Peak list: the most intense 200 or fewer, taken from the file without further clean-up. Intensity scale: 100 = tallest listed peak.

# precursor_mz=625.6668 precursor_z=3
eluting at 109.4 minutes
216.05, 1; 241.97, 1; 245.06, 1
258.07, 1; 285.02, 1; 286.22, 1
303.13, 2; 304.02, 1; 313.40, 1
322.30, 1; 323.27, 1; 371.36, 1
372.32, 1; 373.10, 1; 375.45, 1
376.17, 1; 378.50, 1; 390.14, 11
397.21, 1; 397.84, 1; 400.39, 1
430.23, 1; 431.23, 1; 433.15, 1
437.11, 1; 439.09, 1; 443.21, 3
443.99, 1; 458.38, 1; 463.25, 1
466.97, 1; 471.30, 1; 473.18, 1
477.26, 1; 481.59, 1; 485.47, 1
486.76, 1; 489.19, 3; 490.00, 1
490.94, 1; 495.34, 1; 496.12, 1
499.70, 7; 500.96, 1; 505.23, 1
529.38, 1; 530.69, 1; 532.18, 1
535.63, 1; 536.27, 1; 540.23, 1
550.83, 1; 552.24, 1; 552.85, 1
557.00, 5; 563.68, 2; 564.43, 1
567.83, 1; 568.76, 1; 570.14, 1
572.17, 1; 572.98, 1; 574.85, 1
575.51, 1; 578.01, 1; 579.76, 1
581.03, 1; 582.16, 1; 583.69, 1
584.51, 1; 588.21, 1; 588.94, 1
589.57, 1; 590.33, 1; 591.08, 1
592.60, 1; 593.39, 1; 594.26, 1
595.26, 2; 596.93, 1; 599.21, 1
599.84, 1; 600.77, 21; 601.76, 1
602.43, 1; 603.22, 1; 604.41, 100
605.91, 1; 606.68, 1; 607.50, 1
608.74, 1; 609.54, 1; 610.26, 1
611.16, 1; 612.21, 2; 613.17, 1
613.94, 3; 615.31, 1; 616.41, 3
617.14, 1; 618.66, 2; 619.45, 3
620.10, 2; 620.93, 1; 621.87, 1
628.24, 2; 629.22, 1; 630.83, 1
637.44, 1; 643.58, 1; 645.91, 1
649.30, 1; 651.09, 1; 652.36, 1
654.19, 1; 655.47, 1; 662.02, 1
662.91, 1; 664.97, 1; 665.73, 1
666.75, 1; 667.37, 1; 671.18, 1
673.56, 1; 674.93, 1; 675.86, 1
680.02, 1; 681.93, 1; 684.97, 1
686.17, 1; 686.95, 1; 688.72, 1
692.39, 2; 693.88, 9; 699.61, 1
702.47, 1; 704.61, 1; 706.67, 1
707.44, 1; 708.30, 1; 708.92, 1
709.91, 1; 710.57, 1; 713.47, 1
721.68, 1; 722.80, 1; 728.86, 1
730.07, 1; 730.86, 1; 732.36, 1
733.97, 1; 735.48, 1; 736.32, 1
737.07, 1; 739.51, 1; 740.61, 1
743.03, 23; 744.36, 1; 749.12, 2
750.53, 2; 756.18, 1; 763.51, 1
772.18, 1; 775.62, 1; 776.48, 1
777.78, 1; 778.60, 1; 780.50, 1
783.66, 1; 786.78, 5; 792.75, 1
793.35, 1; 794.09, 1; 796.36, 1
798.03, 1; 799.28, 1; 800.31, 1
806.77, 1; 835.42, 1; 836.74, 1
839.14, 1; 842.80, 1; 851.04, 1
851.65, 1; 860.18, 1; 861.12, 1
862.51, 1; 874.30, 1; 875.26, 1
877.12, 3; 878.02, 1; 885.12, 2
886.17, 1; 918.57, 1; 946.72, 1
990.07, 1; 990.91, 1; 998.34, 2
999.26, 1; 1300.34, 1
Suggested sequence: (tmt)-GIVEQEIQEMVSQR
Certainty: high, 90%
Chemical formula: C76[13C]4H136N21[15N]O27S
Calculated monoisotopic mass: 1873.9771 Da
Precursor mass error: +0.8 ppm
Intensity explained: 25%
Cleavages seen: 7 of 13
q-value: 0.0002
Species: Mus musculus
Observed mass: 1873.979 Da
Order taken from the database: G1-E6, Q13-R14
Fragment ions:
390.14  y3
443.21  b6(2+)
489.19  y4
490.00  y4+i
499.70  b7(2+)
620.10  y5
620.93  y5+i
693.88  b10(2+)
743.03  b11(2+)
749.12  y6
786.78  b12(2+)
877.12  y7
878.02  y7+i
885.12  b6
886.17  b6+i
998.34  b7
999.26  b7+i

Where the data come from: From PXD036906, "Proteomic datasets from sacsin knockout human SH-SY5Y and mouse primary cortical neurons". The sample was obtained from Mus musculus. The digest was prepared with trypsin. The spectra were recorded with CID fragmentation. Fragment m/z values are accurate only to about 0.5.